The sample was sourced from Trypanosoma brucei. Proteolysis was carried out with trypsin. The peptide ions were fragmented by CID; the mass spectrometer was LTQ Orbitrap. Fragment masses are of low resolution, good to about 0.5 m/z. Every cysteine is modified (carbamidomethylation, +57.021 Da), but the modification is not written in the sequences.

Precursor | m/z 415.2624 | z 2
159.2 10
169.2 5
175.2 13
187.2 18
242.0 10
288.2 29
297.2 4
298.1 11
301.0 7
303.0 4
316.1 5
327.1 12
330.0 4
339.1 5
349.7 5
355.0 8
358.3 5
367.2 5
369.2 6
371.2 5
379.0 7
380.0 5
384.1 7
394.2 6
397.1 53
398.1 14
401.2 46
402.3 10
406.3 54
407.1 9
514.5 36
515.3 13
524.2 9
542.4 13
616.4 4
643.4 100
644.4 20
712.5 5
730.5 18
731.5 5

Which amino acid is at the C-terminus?
It is arginine (R).

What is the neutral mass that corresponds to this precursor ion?
Evaluating 2 × (m/z − 1.00728) gives 828.510 Da.

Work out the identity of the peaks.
{"y1": 175.2, "y3": 401.2, "y4": 514.5, "y5": 643.4, "y6": 730.5, "b2": 187.2, "b3": 316.1, "b5": 542.4, "y6-H2O": 712.5, "b2-H2O": 169.2, "b3-H2O": 298.1, "a2": 159.2, "y2 or a3": 288.2, "p-H2O++": 406.3, "y3 isotope": 402.3, "y4 isotope": 515.3, "y5 isotope": 644.4, "y6 isotope": 731.5}

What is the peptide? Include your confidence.
VSELLIR, 99%